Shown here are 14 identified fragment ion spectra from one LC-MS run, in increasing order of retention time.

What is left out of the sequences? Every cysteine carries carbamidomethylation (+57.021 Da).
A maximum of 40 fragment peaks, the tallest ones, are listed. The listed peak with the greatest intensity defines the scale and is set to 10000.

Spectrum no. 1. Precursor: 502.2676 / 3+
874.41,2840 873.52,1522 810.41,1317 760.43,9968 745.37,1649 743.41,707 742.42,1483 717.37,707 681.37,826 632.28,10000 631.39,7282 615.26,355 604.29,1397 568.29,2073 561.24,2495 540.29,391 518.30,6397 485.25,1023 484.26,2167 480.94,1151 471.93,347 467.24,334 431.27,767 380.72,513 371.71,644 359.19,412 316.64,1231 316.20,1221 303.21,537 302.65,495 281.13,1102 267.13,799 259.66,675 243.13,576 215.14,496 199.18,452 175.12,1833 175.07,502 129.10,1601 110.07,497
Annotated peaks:
ion	m/z
y1 +R	175.12
y2 +K	303.21
y3 +Q	431.27
y4 +S	518.30
y4(2+)	259.66
y5 +L	631.39
y5(2+)	316.20
y6 +E	760.43
y6(2+)	380.72
y7 +I	873.52
b4	561.24
b4(2+)	281.13
b5 +A	632.28
b5(2+)	316.64
b6 +I	745.37
b7 +E	874.41
y6-H2O	742.42
y6-NH3	743.41
y6-H2O(2+)	371.71
b5-CH4SO	568.29
b5-NH3	615.26
b6-CH4SO	681.37
b7-CH4SO	810.41
b8-H2O(2+)	485.25
a5	604.29
a6	717.37
precursor-CH4SO(3+)	480.94
int IE-CO	215.14
int IE	243.13
Peptide: M[Oxidation]REQAIELSQKR
Conf.: confident, 99%
Not ruled out: none close
Elemental formula: C61H109N21O21S; Theoretical neutral mass: 1503.7828 Da; Precursor mass error: -1.2 ppm; Precursor neutral mass: 1503.781 Da

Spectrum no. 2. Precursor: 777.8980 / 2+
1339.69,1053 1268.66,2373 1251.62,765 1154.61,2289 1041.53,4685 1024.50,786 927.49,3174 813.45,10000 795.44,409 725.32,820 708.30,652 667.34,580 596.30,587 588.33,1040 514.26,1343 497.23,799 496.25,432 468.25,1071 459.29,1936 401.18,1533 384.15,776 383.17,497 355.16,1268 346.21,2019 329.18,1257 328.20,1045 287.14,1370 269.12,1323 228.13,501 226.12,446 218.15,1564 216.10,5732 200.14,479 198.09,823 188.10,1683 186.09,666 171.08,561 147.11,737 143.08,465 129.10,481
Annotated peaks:
ion	m/z
y1 +K	147.11
y2 +A	218.15
y3 +Q	346.21
y4 +I	459.29
y5 +E	588.33
y7 +PQ	813.45
y8 +N	927.49
y9 +N	1041.53
y10 +L	1154.61
y11 +N	1268.66
y12 +A	1339.69
b2 +NT	216.10
b3 +A	287.14
b4 +N	401.18
b5 +L	514.26
y1-H2O	129.10
y2-H2O	200.14
y3-H2O	328.20
y3-NH3	329.18
y7-H2O	795.44
y9-NH3	1024.50
y11-NH3	1251.62
b2-H2O	198.09
b3-H2O	269.12
b4-H2O	383.17
b4-NH3	384.15
b5-H2O	496.25
b5-NH3	497.23
b7-NH3	725.32
a2	188.10
int AN	186.09
int PQ	226.12
int NL	228.13
int PQE	355.16
int PQEI	468.25
int PQEIQ	596.30
int PQEIQA	667.34
Peptide: NTANLNNPQEIQAK
Conf.: confident, 99%
Not ruled out: none close
Elemental formula: C64H107N21O24; Theoretical neutral mass: 1553.7798 Da; Precursor mass error: +1.1 ppm; Precursor neutral mass: 1553.781 Da

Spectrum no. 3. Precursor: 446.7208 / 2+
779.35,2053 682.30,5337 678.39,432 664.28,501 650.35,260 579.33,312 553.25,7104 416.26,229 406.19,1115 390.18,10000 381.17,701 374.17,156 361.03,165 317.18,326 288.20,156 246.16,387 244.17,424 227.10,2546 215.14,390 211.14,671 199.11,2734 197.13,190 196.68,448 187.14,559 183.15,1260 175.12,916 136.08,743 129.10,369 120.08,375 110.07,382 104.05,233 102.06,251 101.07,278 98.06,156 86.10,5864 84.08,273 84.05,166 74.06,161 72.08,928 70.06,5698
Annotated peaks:
ion	m/z
y1 +R	175.12
y2 +A	246.16
y3 +C	406.19
y4 +F	553.25
y5 +E	682.30
y6 +P	779.35
y6(2+)	390.18
b2 +LP	211.14
y5-H2O	664.28
y6-H2O(2+)	381.17
a2	183.15
int PE-CO	199.11
int PE	227.10
int PEF	374.17
Imm-E-H2O	84.05
Imm-L/I	86.10
Imm-E	102.06
Imm-F	120.08
Peptide: LPEFCAR
Conf.: confident, 99%
Not ruled out: none close
Elemental formula: C39H61N11O11S; Theoretical neutral mass: 891.4273 Da; Precursor mass error: -0.3 ppm; Precursor neutral mass: 891.427 Da

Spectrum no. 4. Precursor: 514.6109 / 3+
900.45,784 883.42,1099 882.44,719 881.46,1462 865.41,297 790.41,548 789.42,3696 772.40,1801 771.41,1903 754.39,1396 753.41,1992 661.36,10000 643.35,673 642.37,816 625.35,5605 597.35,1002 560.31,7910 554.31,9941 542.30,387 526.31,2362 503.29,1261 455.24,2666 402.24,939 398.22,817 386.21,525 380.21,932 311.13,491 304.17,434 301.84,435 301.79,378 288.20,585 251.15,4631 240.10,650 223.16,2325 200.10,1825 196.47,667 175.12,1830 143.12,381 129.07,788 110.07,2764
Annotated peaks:
ion	m/z
y1 +R	175.12
y2 +I	288.20
y3 +N	402.24
y4 +T	503.29
y5 +G	560.31
y6 +T	661.36
y7 +Q	789.42
b2 +HL	251.15
b3 +F	398.22
b4 +G	455.24
b5 +V	554.31
b6 +A	625.35
b7 +Q	753.41
b8 +Q	881.46
y5-H2O	542.30
y6-H2O	643.35
y7-H2O	771.41
y7-NH3	772.40
y7-H2O(2+)	386.21
y8-NH3	900.45
b3-H2O	380.21
b6-H2O(2+)	304.17
a2	223.16
a5	526.31
a6	597.35
int AQ	200.10
Imm-H	110.07
Peptide: HLFGVAQQTGTNIR
Conf.: confident, 99%
Not ruled out: none close
Elemental formula: C67H108N22O20; Theoretical neutral mass: 1540.8110 Da; Precursor mass error: -0.1 ppm; Precursor neutral mass: 1540.811 Da

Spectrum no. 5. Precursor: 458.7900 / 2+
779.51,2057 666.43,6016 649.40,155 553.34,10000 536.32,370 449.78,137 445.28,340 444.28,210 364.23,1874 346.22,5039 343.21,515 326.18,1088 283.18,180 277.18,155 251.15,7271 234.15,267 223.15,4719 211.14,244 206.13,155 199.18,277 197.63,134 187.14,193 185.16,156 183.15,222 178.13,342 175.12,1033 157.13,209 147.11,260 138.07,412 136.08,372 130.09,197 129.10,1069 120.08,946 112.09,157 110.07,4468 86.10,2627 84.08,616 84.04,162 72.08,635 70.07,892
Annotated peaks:
ion	m/z
y1 +R	175.12
y3 +PA	343.21
y5 +PL	553.34
y5(2+)	277.18
y6 +I	666.43
y7 +L	779.51
b2 +HL	251.15
b3 +I	364.23
y3-NH3	326.18
y5-NH3	536.32
y6-NH3	649.40
b3-H2O	346.22
a2	223.15
precursor-H2O(2+)	449.78
int IP-CO	183.15
int IP	211.14
Imm-P	70.07
Imm-L/I	86.10
Imm-H	110.07
Imm-R-NH3	112.09
Peptide: HLIPLPAR
Conf.: confident, 99%
Not ruled out: none close
Elemental formula: C43H73N13O9; Theoretical neutral mass: 915.5654 Da; Precursor mass error: +0.0 ppm; Precursor neutral mass: 915.565 Da

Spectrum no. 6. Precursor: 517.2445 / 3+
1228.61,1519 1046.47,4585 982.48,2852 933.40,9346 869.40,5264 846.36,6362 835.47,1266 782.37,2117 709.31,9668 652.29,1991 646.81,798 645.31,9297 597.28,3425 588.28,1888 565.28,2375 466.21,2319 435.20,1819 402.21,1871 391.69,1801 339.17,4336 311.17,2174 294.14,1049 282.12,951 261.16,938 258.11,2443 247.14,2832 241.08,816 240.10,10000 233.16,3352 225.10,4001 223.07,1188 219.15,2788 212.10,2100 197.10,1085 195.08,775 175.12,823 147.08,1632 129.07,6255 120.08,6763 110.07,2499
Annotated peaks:
ion	m/z
y1 +R	175.12
y4 +GSM[Oxidation]	466.21
y5 +W	652.29
y6 +G	709.31
y7 +H	846.36
y8 +S	933.40
y9 +I	1046.47
y10(2+) +F	597.28
y11(2+) +V	646.81
b2 +EQ	258.11
y4-CH4SO	402.21
y5-CH4SO	588.28
y6-CH4SO	645.31
y7-CH4SO	782.37
y8-CH4SO	869.40
y9-CH4SO	982.48
y10-CH4SO(2+)	565.28
y11-CH4SO	1228.61
b2-H2O	240.10
b2-NH3	241.08
b3-H2O	339.17
int SH-CO	197.10
int VF-CO	219.15
int SH	225.10
int FI-CO	233.16
int VF	247.14
int FI	261.16
int SHG	282.12
Imm-F	120.08
Peptide: EQVFISHGWGSM[Oxidation]R
Conf.: confident, 99%
Not ruled out: none close
Elemental formula: C68H100N20O20S; Theoretical neutral mass: 1548.7143 Da; Precursor mass error: -1.7 ppm; Precursor neutral mass: 1548.712 Da

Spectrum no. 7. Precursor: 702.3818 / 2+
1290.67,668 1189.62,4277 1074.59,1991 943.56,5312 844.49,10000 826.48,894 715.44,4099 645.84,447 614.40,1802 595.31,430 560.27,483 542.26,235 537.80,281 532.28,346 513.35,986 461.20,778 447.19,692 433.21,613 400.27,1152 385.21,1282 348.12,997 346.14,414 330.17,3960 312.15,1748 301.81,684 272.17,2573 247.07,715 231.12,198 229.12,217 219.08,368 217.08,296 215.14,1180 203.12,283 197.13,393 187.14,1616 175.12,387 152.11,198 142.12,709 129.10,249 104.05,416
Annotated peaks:
ion	m/z
y1 +R	175.12
y2 +P	272.17
y3 +K	400.27
y4 +L	513.35
y5 +T	614.40
y6 +T	715.44
y7 +E	844.49
y8 +V	943.56
y9 +M	1074.59
y9(2+)	537.80
y10 +D	1189.62
y10(2+)	595.31
y11 +T	1290.67
y11(2+)	645.84
b2 +LT	215.14
b3 +D	330.17
b4 +M	461.20
b5 +V	560.27
y7-H2O	826.48
b2-H2O	197.13
b3-H2O	312.15
b5-H2O	542.26
a2	187.14
a4	433.21
a5	532.28
int MV-CO	203.12
int TD	217.08
int DM-CO	219.08
int VE	229.12
int MV	231.12
int DM	247.07
int DMV	346.14
int TDM	348.12
int TDMV	447.19
Imm-M	104.05
Peptide: LTDMVETTLKPR
Conf.: confident, 99%
Not ruled out: none close
Elemental formula: C60H106N16O20S; Theoretical neutral mass: 1402.7490 Da; Precursor mass error: +0.0 ppm; Precursor neutral mass: 1402.749 Da

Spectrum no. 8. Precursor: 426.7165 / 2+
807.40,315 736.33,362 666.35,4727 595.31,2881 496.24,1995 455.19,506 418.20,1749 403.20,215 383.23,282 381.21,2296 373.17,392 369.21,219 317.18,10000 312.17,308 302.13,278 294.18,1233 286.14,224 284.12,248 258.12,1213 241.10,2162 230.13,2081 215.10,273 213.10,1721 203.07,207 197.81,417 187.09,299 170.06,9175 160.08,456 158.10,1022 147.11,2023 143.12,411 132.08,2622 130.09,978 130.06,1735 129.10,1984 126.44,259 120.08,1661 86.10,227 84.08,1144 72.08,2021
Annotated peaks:
ion	m/z
y1 +K	147.11
y2 +F	294.18
y3 +S	381.21
y4 +D	496.24
y5 +V	595.31
y6 +A	666.35
b2 +WA	258.12
y1-H2O	129.10
y1-NH3	130.09
a2	230.13
precursor-NH3(2+)	418.20
int VDS-H2O	284.12
int AVD	286.14
int VDS	302.13
int AVDS	373.17
Imm-V	72.08
Imm-K-NH3	84.08
Imm-F	120.08
Peptide: WAVDSFK
Conf.: confident, 99%
Not ruled out: none close
Elemental formula: C41H57N9O11; Theoretical neutral mass: 851.4178 Da; Precursor mass error: +0.8 ppm; Precursor neutral mass: 851.418 Da

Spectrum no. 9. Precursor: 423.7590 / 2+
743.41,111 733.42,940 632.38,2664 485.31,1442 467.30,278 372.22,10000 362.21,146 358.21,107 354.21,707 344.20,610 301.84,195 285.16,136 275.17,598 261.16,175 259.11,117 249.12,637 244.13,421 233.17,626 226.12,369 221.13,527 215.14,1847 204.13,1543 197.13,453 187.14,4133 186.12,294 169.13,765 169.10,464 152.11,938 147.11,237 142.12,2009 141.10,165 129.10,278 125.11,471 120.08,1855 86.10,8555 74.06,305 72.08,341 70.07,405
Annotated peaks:
ion	m/z
y1 +K	147.11
y2 +G	204.13
y3 +A	275.17
y4 +P	372.22
y5 +L	485.31
y6 +F	632.38
y7 +T	733.42
b2 +LT	215.14
b3 +F	362.21
y1-H2O	129.10
y2-H2O	186.12
y4-H2O	354.21
y7-H2O(2+)	358.21
b2-H2O	197.13
b3-H2O	344.20
a2	187.14
int PA-CO	141.10
int PA	169.10
int TF-CO	221.13
int PAG	226.12
int FL-CO	233.17
int TF	249.12
int FL	261.16
Imm-P	70.07
Imm-T	74.06
Imm-L/I	86.10
Imm-F	120.08
Peptide: LTFLPAGK
Conf.: confident, 99%
Not ruled out: none close
Elemental formula: C41H67N9O10; Theoretical neutral mass: 845.5011 Da; Precursor mass error: +2.8 ppm; Precursor neutral mass: 845.503 Da

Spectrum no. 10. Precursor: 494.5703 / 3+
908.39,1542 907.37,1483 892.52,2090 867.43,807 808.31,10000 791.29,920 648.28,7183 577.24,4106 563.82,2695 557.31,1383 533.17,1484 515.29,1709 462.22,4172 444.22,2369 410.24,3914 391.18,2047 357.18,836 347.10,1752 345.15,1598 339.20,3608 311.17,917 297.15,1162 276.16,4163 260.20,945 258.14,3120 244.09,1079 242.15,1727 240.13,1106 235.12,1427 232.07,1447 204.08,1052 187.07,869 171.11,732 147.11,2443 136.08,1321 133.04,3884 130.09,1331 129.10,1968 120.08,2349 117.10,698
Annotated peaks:
ion	m/z
y1 +K	147.11
y2 +E	276.16
y3 +D	391.18
y4 +A	462.22
y5 +D	577.24
y6 +A	648.28
y7 +C	808.31
y8 +V	907.37
b2 +IG	171.11
b3 +A	242.15
y1-H2O	129.10
y1-NH3	130.09
y2-H2O	258.14
y7-NH3	791.29
b6-H2O	557.31
int AD	187.07
int CA-CO	204.08
int CA	232.07
int CAD	347.10
Imm-F	120.08
Imm-C(cam)	133.04
Peptide: IGAFSVVCADADEK
Conf.: confident, 99%
Not ruled out: none close
Elemental formula: C63H100N16O23S; Theoretical neutral mass: 1480.6868 Da; Precursor mass error: +1.5 ppm; Precursor neutral mass: 1480.689 Da

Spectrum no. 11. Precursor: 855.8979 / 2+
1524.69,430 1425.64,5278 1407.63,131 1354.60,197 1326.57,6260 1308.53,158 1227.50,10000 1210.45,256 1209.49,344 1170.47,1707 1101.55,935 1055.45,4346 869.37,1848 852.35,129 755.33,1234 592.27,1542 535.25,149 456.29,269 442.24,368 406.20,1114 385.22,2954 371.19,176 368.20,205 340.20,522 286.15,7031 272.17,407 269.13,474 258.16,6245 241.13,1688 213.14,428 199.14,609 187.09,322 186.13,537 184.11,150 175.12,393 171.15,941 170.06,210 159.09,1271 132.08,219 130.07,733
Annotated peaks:
ion	m/z
y1 +R	175.12
y4 +GSS	406.20
y5 +E	535.25
y6 +G	592.27
y7 +Y	755.33
y8 +N	869.37
y9 +W	1055.45
y10 +D	1170.47
y11 +G	1227.50
y12 +V	1326.57
y13 +V	1425.64
b2 +WV	286.15
b3 +V	385.22
y8-NH3	852.35
y11-H2O	1209.49
y13-H2O	1407.63
a2	258.16
int VV-CO	171.15
int VV	199.14
int VVGD	371.19
Imm-W	159.09
Peptide: WVVVGDWNYGEGSSR
Conf.: confident, 99%
Not ruled out: none close
Elemental formula: C77H107N21O24; Theoretical neutral mass: 1709.7798 Da; Precursor mass error: +0.9 ppm; Precursor neutral mass: 1709.781 Da

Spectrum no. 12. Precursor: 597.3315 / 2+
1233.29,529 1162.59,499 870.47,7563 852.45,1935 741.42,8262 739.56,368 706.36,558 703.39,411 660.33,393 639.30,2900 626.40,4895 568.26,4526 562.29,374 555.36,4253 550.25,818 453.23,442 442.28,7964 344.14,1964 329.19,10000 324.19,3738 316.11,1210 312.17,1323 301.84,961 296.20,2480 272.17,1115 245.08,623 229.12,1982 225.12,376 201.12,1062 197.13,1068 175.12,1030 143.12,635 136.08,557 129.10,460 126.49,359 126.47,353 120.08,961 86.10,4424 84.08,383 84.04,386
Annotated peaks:
ion	m/z
y1 +R	175.12
y2 +P	272.17
y3 +G	329.19
y4 +L	442.28
y5 +I	555.36
y6 +A	626.40
y7 +D	741.42
y8 +E	870.47
b2 +[Gln->pyro-Glu]-QL	225.12
b3 +V	324.19
b4 +E	453.23
b5 +D	568.26
b6 +A	639.30
y3-NH3	312.17
y8-H2O	852.45
b5-H2O	550.25
a1	84.04
a2	197.13
a3	296.20
int VE-CO	201.12
int VE	229.12
int ED	245.08
int EDA	316.11
int VED	344.14
Imm-L/I	86.10
Peptide: [Gln->pyro-Glu]-QLVEDAILGPR
Conf.: confident, 99%
Not ruled out: none close
Elemental formula: C53H88N14O17; Theoretical neutral mass: 1192.6452 Da; Precursor mass error: +2.7 ppm; Precursor neutral mass: 1192.648 Da

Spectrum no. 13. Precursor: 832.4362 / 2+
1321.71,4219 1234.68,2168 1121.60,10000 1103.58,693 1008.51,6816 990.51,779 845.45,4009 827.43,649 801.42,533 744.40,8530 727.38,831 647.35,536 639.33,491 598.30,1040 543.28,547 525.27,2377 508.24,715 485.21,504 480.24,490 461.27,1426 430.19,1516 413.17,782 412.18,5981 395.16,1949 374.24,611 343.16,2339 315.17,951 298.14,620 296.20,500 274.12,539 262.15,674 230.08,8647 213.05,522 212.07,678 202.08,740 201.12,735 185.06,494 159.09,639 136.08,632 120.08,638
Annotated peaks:
ion	m/z
y3 +NLK	374.24
y4 +S	461.27
y5 +W	647.35
y6 +P	744.40
y7 +T	845.45
y8 +Y	1008.51
y9 +I	1121.60
y10 +I	1234.68
y11 +S	1321.71
b2 +DN	230.08
b3 +I	343.16
b4 +S	430.19
b5 +I	543.28
y6-NH3	727.38
y8-H2O	990.51
y9-H2O	1103.58
b2-H2O	212.07
b2-NH3	213.05
b4-H2O	412.18
b4-NH3	413.17
b5-H2O	525.27
b6-NH3	639.33
b7-H2O	801.42
a2	202.08
a3	315.17
int IS	201.12
int WS	274.12
int PWSN	485.21
int PWSNL	598.30
Imm-Y	136.08
Imm-W	159.09
Peptide: DNISIIYTPWSNLK
Conf.: confident, 99%
Not ruled out: none close
Elemental formula: C77H118N18O23; Theoretical neutral mass: 1662.8617 Da; Precursor mass error: -2.3 ppm; Precursor neutral mass: 1662.858 Da

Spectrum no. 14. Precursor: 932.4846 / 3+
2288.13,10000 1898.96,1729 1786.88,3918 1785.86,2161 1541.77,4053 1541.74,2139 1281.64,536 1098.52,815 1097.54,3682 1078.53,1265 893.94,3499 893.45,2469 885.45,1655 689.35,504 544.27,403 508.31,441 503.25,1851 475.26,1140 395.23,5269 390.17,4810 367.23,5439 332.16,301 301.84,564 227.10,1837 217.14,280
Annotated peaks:
ion	m/z
y6	544.27
y9 +GRQ	885.45
y11 +PD	1097.54
y13 +AL	1281.64
y15 +PY	1541.77
y17(2+) +PF	893.45
y18 +L	1898.96
y21 +PEY	2288.13
b4	395.23
b5 +L	508.31
a4	367.23
int PE	227.10
int PYA	332.16
int PEY	390.17
int LPEY	503.25
Peptide: [Gln->pyro-Glu]-QLGLLPEYLPFPYALPDGRQPGEGGK
Conf.: fairly confident, 90%
Not ruled out: none close
Elemental formula: C131H195N31O37; Theoretical neutral mass: 2794.4330 Da; Precursor mass error: -0.4 ppm; Precursor neutral mass: 2794.432 Da

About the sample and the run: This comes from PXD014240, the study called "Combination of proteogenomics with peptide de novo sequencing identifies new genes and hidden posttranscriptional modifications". The sample under study is from Sordaria macrospora. Sample conditions: strain: R19027 (wild type); genotype: wild type; genome: PRJNA391581; material: mycelium; time: 7 days; medium: BMM liquid medium; method: trypsin digestion, pH 8. Digestion was done with trypsin.